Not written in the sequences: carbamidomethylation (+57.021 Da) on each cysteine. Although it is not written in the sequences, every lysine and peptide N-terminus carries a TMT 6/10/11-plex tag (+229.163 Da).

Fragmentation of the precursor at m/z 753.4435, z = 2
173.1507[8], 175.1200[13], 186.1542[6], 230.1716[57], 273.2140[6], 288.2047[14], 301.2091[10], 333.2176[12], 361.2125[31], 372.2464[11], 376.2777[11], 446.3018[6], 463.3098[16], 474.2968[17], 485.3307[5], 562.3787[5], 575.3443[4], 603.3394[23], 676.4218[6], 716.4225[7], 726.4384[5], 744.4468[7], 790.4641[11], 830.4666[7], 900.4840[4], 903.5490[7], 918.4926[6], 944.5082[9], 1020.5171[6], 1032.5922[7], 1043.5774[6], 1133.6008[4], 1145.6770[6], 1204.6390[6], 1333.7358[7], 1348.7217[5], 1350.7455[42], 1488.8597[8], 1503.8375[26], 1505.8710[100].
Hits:
1. MIEINNVSK | confident, 99%
Mods: only the fixed ones
Chemical formula: C60[13C]8H118N14[15N]2O19S
Monoisotopic mass: 1504.8689 Da
Mass error: +2.4 ppm
Share of listed intensity explained: 45%
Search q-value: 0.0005
Organism: Cupriavidus necator
Fragment ions: 230.1716 -> cleaved tag | 333.2176 -> a1 | 361.2125 -> b1 | 376.2777 -> y1 | 446.3018 -> a2 | 463.3098 -> y2 | 474.2968 -> b2 | 562.3787 -> y3 | 575.3443 -> a3 | 603.3394 -> b3 | 676.4218 -> y4 | 716.4225 -> b4 | 790.4641 -> y5 | 830.4666 -> b5 | 903.5490 -> y6 | 944.5082 -> b6 | 1032.5922 -> y7 | 1043.5774 -> b7 | 1145.6770 -> y8

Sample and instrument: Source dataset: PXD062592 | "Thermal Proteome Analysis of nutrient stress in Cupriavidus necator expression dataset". The sample analysed here came from Cupriavidus necator H16. Experimental condition: strain: H16; material: cells. Protease used: trypsin. Data were collected on Q Exactive. The peak lists were processed by MaxQuant, which moves fragments of known charge to their 1+ m/z.